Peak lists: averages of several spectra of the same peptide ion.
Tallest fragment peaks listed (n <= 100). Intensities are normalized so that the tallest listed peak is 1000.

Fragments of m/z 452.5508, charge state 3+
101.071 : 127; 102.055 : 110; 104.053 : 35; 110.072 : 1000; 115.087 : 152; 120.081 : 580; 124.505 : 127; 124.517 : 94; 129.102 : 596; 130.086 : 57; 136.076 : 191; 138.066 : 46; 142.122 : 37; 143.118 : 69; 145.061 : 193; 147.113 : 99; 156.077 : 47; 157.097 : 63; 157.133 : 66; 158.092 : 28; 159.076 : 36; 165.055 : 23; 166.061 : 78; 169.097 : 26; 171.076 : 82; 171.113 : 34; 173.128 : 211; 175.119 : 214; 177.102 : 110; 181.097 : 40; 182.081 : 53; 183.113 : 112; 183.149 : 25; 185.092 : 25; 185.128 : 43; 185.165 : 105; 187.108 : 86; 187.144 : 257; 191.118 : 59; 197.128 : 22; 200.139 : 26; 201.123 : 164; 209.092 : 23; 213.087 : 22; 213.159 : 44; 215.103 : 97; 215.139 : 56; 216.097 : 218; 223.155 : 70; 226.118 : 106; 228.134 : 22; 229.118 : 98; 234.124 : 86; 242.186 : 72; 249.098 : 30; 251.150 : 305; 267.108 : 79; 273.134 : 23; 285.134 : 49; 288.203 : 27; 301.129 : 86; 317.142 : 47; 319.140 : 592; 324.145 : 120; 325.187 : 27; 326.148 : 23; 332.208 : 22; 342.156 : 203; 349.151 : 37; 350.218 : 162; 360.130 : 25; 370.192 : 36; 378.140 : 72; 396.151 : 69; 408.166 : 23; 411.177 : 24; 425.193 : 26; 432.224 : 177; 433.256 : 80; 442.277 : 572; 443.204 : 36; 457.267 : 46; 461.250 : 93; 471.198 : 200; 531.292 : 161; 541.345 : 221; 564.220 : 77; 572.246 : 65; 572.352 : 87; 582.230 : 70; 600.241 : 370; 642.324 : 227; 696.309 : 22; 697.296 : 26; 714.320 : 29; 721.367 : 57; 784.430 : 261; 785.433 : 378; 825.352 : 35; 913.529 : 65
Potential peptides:
  GFHEEPQVLHY (confidence 99%)
Modifications: none; Formula: C63H86N16O18; Calculated mass: 1354.6306 Da; Source protein: Methionine aminopeptidase (map, P0AE18); Residues: 176-186; Taxon: Escherichia coli
What each peak is: 101.071 (imm(Q)), 102.055 (imm(E)), 110.072 (imm(H)), 120.081 (imm(F)), 136.076 (imm(Y)), 177.102 (a2), 182.081 (y1), 301.129 (y2-H2O), 319.140 (y2), 324.145 (b3-H2O), 325.187 (internal PQV), 342.156 (b3), 349.151 (b6²⁺), 350.218 (internal VLH), 370.192 (y6-NH3²⁺), 378.140 (internal HEE-H2O), 396.151 (internal HEE), 432.224 (y3), 443.204 (a4), 471.198 (b4), 531.292 (y4), 572.246 (a5), 582.230 (b5-H2O), 600.241 (b5), 642.324 (y5-NH3), 697.296 (b6), 825.352 (b7)

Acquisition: Sample: Escherichia coli. Peptides were fragmented with HCD.